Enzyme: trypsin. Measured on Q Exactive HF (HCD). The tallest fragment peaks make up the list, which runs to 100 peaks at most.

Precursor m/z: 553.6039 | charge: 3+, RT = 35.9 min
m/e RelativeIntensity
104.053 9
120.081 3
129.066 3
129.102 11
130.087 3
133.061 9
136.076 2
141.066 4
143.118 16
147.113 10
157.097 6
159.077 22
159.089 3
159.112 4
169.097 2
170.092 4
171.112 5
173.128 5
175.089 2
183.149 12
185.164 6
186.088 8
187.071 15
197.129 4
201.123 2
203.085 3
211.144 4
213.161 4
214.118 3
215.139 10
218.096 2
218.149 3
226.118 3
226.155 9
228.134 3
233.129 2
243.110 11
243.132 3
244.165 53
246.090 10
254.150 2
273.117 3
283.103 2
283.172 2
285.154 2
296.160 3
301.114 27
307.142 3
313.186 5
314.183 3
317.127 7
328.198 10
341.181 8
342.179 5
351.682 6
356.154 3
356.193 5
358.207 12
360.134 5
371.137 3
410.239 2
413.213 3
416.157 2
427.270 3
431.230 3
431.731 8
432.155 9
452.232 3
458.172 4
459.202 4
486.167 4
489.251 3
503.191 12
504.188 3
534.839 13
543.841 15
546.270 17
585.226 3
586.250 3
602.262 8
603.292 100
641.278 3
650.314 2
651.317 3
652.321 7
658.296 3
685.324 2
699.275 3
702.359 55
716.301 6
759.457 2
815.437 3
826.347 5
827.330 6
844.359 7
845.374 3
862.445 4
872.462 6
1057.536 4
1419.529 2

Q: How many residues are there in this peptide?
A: Residues: 18.

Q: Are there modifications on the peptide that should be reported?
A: The answer is no.

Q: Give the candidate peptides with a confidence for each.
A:
#1 DANMAVGGAGIVGGMNPK - 0.99

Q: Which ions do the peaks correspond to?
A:
603.292: y6
702.359: y7
244.165: y2
301.114: b3
159.077: a2
546.270: y5
143.118: int. AV-CO
187.071: b2
503.191: b5
358.207: y3
129.102: y1-H2O
243.110: int. GGAG
246.090: int. NM
147.113: y1
432.155: b4
226.155: y2-H2O
104.053: imm. M
186.088: int. AN
341.181: y3-NH3
602.262: b6
844.359: b10
317.127: int. ANM
872.462: y9
157.097: int. VG
351.682: y7++
185.164: int. IV-CO
716.301: b8
827.330: b10-NH3
360.134: int. GGMN
826.347: b10-H2O
171.112: int. AV
1057.536: y12
486.167: b5-NH3
213.161: int. IV
699.275: b8-NH3
214.118: int. VGG
130.087: y1-NH3
203.085: int. MA
815.437: y8
129.066: int. GA
228.134: int. AVG
273.117: a3
489.251: y4
641.278: b7-H2O
285.154: int. AVGG
283.103: b3-H2O
218.096: int. NM-CO
175.089: int. MA-CO

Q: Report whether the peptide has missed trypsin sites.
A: Zero.